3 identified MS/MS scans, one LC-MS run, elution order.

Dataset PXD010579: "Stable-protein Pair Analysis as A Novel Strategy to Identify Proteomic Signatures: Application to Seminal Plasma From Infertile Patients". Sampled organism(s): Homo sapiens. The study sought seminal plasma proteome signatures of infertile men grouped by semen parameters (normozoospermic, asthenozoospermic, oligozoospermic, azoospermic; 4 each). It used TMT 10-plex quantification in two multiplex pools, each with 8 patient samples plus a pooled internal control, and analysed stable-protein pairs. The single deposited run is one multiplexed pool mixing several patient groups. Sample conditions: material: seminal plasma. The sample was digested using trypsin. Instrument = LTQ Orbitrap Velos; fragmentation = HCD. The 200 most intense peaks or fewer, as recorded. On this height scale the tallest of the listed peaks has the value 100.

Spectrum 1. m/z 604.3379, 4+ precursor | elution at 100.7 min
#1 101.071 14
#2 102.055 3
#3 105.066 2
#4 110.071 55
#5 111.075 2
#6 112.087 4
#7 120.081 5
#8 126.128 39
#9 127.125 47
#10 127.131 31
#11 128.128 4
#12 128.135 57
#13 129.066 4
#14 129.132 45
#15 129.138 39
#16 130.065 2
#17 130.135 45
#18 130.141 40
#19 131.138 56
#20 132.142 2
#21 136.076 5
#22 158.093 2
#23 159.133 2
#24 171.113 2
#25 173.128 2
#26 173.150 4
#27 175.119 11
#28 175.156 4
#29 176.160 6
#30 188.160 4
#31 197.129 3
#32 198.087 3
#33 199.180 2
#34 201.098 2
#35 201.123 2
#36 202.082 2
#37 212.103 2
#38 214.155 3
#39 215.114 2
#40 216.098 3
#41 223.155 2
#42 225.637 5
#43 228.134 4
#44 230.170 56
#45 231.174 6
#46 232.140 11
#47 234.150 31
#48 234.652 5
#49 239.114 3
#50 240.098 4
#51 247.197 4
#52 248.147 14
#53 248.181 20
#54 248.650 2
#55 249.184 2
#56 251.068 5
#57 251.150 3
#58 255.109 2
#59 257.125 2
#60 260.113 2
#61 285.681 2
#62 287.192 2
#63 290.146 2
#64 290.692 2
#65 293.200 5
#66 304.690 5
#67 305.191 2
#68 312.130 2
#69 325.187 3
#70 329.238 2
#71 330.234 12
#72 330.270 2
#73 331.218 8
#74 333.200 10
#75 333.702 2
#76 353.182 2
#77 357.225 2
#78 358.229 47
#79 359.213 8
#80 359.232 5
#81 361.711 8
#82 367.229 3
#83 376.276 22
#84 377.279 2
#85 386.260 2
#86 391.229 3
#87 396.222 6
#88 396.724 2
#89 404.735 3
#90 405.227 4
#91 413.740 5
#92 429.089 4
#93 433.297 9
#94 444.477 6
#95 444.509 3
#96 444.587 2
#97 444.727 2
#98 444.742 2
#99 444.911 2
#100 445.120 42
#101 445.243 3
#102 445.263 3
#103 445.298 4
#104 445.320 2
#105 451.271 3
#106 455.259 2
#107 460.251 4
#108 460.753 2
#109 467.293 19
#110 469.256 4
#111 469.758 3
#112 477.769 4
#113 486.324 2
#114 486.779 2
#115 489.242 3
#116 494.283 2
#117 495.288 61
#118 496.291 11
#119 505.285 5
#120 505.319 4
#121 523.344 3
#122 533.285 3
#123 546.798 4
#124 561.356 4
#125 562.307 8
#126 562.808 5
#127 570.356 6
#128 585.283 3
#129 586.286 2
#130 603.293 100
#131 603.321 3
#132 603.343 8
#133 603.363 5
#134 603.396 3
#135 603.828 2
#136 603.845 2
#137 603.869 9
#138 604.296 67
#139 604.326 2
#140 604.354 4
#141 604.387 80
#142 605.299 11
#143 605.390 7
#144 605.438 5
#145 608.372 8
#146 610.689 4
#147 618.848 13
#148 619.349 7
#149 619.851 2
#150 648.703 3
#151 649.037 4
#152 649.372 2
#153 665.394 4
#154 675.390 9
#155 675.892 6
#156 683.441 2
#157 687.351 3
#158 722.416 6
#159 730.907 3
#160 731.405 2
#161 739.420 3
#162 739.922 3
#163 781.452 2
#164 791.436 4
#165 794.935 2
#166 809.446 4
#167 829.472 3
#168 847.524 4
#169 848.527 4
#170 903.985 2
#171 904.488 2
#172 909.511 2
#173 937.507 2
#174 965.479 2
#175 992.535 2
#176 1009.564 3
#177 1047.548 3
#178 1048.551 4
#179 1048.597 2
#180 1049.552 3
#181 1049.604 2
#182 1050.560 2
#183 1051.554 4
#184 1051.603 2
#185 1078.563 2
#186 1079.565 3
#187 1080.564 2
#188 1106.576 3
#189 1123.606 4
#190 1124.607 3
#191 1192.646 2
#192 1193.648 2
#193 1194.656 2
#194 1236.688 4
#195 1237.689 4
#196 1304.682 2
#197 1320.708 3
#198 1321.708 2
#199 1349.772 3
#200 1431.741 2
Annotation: 175.119 y1 | 232.140 y2 | 489.242 y4 | 1009.564 y6 | 505.285 y6^2+ | 1123.606 y7 | 562.307 y7^2+ | 1236.688 y8 | 618.848 y8^2+ | 1349.772 y9 | 675.390 y9^2+ | 739.420 y10^2+ | 903.985 y14^2+ | 358.229 b1 | 495.288 b2 | 248.147 b2^2+ | 608.372 b3 | 304.690 b3^2+ | 665.394 b4 | 333.200 b4^2+ | 722.416 b5 | 361.711 b5^2+ | 809.446 b6 | 405.227 b6^2+ | 937.507 b7 | 469.256 b7^2+ | 533.285 b8^2+ | 158.093 y1-NH3 | 215.114 y2-NH3 | 829.472 y5-NH3 | 992.535 y6-NH3 | 1106.576 y7-NH3 | 730.907 y10-NH3^2+ | 794.935 y11-NH3^2+ | 791.436 b6-H2O | 396.222 b6-H2O^2+ | 460.251 b7-H2O^2+ | 1047.548 b8-H2O | 330.234 a1 | 467.293 a2 | 781.452 a6 | 909.511 a7 | 171.113 internal LG | 198.087 internal SQ-H2O | 202.082 internal GGS | 216.098 internal SQ | 223.155 internal HL-CO | 228.134 internal LN | 251.150 internal HL | 257.125 internal QQ | 486.324 internal K[+229.1629]Q | 101.071 imm(Q) | 102.055 imm(E) | 110.071 imm(H) | 112.087 imm(R-NH3) | 136.076 imm(Y) | 230.170 intact tag | 126.128 reporter ion | 127.125 reporter ion | 127.131 reporter ion | 128.128 reporter ion | 128.135 reporter ion | 129.132 reporter ion | 129.138 reporter ion | 130.135 reporter ion | 130.141 reporter ion | 131.138 reporter ion | 111.075 imm(H) isotope | 132.142 reporter ion isotope | 231.174 intact tag isotope | 248.650 b2^2+ isotope | 305.191 b3^2+ isotope | 333.702 b4^2+ isotope | 359.232 b1 isotope | 396.724 b6-H2O^2+ isotope | 460.753 b7-H2O^2+ isotope | 469.758 b7^2+ isotope | 496.291 b2 isotope | 562.808 y7^2+ isotope | 619.349 y8^2+ isotope | 619.851 y8^2+ 2nd isotope | 675.892 y9^2+ isotope | 731.405 y10-NH3^2+ isotope | 739.922 y10^2+ isotope | 904.488 y14^2+ isotope | 1048.551 b8-H2O isotope | 1049.552 b8-H2O 2nd isotope | 1050.560 b8-H2O 3rd isotope | 1124.607 y7 isotope | 1237.689 y8 isotope
Match: [+229.1629]-QHLGGSQQLLNYK[+229.1629]QEGR (prob. 99%)

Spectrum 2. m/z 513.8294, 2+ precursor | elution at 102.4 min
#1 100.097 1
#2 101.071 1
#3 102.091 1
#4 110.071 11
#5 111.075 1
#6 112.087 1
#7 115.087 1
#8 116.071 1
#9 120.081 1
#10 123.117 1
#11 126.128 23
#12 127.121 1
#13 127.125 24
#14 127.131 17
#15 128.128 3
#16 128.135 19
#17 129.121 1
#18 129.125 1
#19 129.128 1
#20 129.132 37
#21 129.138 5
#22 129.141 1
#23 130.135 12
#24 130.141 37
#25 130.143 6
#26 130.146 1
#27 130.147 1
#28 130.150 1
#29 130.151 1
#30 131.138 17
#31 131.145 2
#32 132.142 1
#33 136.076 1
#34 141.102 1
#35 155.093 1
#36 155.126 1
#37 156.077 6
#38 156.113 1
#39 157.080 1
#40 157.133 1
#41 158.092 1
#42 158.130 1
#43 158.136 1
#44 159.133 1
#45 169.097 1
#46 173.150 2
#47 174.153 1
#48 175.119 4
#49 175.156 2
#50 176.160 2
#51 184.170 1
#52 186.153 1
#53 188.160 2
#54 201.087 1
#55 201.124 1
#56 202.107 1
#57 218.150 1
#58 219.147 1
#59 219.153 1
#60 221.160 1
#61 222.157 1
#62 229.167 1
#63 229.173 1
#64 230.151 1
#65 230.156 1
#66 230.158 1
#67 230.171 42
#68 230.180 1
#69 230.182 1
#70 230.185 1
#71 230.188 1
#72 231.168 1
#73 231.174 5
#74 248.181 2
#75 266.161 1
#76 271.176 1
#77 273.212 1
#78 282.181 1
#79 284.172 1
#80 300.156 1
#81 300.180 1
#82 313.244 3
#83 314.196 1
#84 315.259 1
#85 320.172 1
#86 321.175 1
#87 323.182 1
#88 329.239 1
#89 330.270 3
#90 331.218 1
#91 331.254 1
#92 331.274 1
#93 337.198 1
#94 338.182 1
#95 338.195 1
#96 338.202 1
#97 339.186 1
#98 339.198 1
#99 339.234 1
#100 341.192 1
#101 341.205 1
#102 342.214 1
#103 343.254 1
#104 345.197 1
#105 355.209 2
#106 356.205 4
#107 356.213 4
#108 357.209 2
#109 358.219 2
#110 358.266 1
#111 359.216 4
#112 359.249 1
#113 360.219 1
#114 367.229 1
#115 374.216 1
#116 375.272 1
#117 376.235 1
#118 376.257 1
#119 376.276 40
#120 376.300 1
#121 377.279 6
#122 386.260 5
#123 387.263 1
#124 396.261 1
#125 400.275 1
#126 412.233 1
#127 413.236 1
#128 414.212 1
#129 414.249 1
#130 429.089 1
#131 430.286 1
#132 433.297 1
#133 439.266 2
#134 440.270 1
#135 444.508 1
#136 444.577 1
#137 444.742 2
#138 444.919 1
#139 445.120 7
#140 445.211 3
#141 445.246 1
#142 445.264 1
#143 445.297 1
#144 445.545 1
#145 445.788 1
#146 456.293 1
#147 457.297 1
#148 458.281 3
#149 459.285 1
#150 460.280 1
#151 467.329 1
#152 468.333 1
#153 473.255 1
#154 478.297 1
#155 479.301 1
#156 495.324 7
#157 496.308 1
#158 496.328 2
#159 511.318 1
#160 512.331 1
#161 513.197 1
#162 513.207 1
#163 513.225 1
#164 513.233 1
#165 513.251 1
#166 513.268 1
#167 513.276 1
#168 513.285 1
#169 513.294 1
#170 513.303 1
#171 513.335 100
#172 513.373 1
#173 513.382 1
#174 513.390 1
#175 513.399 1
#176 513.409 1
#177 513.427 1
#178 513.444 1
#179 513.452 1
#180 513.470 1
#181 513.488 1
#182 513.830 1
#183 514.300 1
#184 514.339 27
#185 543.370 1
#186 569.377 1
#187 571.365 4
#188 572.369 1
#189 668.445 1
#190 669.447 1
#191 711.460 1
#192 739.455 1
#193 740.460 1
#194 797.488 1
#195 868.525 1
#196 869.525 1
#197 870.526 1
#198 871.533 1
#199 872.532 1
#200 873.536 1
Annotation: 175.119 y1 | 456.293 y4 | 569.377 y5 | 668.445 y6 | 359.216 b1 | 458.281 b2 | 571.365 b3 | 739.455 b5 | 158.092 y1-NH3 | 271.176 y2-NH3 | 342.214 y3-NH3 | 439.266 y4-NH3 | 331.218 a1 | 430.286 a2 | 543.370 a3 | 711.460 a5 | 513.830 precursor^2+ | 112.087 imm(R-NH3) | 230.171 intact tag | 126.128 reporter ion | 127.121 reporter ion | 127.125 reporter ion | 127.131 reporter ion | 128.128 reporter ion | 128.135 reporter ion | 129.125 reporter ion | 129.128 reporter ion | 129.132 reporter ion | 129.138 reporter ion | 129.141 reporter ion | 130.135 reporter ion | 130.141 reporter ion | 130.143 reporter ion | 130.146 reporter ion | 130.147 reporter ion | 131.138 reporter ion | 131.145 reporter ion | 132.142 reporter ion isotope | 360.219 b1 isotope | 440.270 y4-NH3 isotope | 457.297 y4 isotope | 459.285 b2 isotope | 572.369 b3 isotope | 669.447 y6 isotope | 740.460 b5 isotope
Match: [+229.1629]-EVLPAIR (prob. 90%)

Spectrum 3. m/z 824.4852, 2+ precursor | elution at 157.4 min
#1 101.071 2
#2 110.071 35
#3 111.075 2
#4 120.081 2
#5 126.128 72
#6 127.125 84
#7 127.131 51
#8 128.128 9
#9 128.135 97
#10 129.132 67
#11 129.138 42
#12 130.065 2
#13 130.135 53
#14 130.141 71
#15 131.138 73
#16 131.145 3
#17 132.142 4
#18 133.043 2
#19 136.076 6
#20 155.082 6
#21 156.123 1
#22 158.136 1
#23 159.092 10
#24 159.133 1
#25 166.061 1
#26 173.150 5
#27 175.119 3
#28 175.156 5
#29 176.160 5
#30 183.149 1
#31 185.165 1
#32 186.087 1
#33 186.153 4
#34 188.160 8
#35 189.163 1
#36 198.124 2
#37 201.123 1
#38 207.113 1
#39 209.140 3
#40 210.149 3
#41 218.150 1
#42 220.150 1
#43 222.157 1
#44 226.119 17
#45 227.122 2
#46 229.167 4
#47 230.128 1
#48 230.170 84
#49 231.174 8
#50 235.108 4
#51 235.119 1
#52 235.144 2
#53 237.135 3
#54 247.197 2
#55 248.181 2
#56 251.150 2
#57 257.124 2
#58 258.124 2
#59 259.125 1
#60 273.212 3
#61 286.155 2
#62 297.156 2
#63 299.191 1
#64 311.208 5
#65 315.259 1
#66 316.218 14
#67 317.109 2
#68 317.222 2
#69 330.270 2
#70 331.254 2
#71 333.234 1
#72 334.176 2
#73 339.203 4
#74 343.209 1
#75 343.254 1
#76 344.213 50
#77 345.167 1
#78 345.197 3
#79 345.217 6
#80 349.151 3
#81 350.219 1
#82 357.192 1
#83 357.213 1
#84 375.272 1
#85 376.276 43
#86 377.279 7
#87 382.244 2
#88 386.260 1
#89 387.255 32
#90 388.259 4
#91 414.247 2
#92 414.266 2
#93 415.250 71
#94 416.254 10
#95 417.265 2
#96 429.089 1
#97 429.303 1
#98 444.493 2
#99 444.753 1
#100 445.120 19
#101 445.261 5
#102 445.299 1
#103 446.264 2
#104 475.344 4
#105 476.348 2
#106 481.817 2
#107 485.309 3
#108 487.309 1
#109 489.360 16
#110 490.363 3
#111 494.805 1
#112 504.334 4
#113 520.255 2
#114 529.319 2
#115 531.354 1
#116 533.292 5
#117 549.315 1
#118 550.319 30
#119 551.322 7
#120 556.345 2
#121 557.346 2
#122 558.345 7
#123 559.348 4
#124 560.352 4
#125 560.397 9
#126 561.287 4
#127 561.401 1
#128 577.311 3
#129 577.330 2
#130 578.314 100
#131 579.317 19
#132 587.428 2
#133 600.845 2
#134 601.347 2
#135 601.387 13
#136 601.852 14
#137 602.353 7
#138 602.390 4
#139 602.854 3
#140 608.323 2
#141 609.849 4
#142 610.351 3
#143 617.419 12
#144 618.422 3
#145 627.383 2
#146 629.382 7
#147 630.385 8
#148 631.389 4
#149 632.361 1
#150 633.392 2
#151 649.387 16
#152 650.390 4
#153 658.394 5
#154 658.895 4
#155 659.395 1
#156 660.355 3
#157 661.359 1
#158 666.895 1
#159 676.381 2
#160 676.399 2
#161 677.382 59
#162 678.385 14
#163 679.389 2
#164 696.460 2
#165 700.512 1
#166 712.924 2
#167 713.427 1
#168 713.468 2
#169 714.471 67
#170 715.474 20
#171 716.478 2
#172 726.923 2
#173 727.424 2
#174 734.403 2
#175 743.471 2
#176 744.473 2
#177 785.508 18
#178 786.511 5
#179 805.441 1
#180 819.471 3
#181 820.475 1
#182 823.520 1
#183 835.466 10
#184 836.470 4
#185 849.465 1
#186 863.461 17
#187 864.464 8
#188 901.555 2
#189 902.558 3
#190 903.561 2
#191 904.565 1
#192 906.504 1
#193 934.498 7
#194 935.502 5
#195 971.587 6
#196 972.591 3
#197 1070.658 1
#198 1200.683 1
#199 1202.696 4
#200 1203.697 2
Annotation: 376.276 y1 | 489.360 y2 | 560.397 y3 | 617.419 y4 | 714.471 y5 | 785.508 y6 | 971.587 y7 | 1070.658 y8 | 344.213 b1 | 415.250 b2 | 578.314 b3 | 677.382 b4 | 863.461 b5 | 934.498 b6 | 561.287 b3-NH3 | 660.355 b4-NH3 | 316.218 a1 | 387.255 a2 | 550.319 a3 | 649.387 a4 | 835.466 a5 | 906.504 a6 | 155.082 internal PG | 207.113 internal AY-CO | 226.119 internal APG | 230.128 internal WA-CO | 235.108 internal AY | 258.124 internal WA | 286.155 internal VW | 297.156 internal APGA | 334.176 internal AYV | 339.203 internal PGAL | 357.192 internal VWA | 520.255 internal AYVW | 136.076 imm(Y) | 159.092 imm(W) | 230.170 intact tag | 126.128 reporter ion | 127.125 reporter ion | 127.131 reporter ion | 128.128 reporter ion | 128.135 reporter ion | 129.132 reporter ion | 129.138 reporter ion | 130.135 reporter ion | 130.141 reporter ion | 131.138 reporter ion | 131.145 reporter ion | 132.142 reporter ion isotope | 227.122 internal APG isotope | 231.174 intact tag isotope | 317.222 a1 isotope | 345.217 b1 isotope | 377.279 y1 isotope | 388.259 a2 isotope | 416.254 b2 isotope | 490.363 y2 isotope | 551.322 a3 isotope | 561.401 y3 isotope | 579.317 b3 isotope | 618.422 y4 isotope | 650.390 a4 isotope | 661.359 b4-NH3 isotope | 678.385 b4 isotope | 679.389 b4 2nd isotope | 715.474 y5 isotope | 716.478 y5 2nd isotope | 786.511 y6 isotope | 836.470 a5 isotope | 864.464 b5 isotope | 935.502 b6 isotope | 972.591 y7 isotope
Match: [+229.1629]-NAYVWAPGALK[+229.1629] (prob. 99%)